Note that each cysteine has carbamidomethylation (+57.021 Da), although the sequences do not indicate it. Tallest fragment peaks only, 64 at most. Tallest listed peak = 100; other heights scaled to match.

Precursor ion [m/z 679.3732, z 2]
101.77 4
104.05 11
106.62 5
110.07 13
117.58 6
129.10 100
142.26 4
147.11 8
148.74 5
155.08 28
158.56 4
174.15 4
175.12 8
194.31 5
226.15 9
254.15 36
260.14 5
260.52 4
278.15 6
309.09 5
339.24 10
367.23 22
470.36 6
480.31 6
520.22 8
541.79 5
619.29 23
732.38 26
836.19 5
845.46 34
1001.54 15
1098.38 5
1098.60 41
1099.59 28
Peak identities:
104.05,imm(M)
175.12,y1+
254.15,PGV internal
260.14,b2+
367.23,PGVL internal
520.22,y4+
619.29,y5+
732.38,y6+
845.46,y7+
1098.60,y10+
Best candidate: MKPGVLIVNCAR (very strong)
Modified residues: only the fixed ones
Monoisotopic mass: 1356.7370 Da
Precursor mass error: -3.8 ppm
Intensity explained: 42%
Protein match: D-3-phosphoglycerate dehydrogenase (serA, A0A0K2GHQ9)
Residues: 223-234
Taxon: Nitrospira moscoviensis

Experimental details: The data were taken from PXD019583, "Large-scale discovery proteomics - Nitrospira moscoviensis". Sample origin: Nitrospira moscoviensis. Recorded for this sample: run type: fraction series; strain: M-1; genome: NZ_CP011801.1; material: cells; medium: NOB mineral salts medium with nitrite; setting: membrane bioreactor, steady state; extract: soluble protein fraction, high pH reversed-phase fractionated; fraction: high pH fraction 6. Digested with trypsin. The mass spectrometer used for acquisition was Q Exactive.